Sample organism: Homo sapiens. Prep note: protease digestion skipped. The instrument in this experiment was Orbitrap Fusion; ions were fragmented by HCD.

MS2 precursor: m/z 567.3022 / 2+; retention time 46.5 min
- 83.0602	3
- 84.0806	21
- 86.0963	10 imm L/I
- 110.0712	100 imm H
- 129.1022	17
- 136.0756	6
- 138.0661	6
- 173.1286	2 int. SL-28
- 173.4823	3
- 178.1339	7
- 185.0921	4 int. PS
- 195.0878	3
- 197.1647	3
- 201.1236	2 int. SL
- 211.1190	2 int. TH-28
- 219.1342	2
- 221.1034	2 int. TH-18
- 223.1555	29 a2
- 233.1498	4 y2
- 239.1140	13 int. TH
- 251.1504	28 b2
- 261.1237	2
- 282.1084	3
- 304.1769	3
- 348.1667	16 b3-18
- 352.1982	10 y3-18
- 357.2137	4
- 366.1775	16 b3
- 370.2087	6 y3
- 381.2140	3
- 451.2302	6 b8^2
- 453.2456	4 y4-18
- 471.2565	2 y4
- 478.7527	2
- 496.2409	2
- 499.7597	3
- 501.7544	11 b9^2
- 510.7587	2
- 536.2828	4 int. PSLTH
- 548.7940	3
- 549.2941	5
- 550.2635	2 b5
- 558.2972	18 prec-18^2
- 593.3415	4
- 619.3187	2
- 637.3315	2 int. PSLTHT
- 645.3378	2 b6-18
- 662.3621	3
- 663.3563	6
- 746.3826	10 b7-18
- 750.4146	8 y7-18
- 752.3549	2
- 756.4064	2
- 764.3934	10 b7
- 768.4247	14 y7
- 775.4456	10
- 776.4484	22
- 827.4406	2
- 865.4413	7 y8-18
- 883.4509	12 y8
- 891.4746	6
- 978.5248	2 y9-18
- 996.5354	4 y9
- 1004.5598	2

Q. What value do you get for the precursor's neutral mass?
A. 1132.590 Da; that is (m/z − 1.00728) times 2.

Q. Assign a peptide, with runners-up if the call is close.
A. HLDPSLTHTI
Posterior probability: 0.99

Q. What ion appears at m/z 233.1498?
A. m/z 233.1498 is y2: the last 2 residues (TI), charge 1+.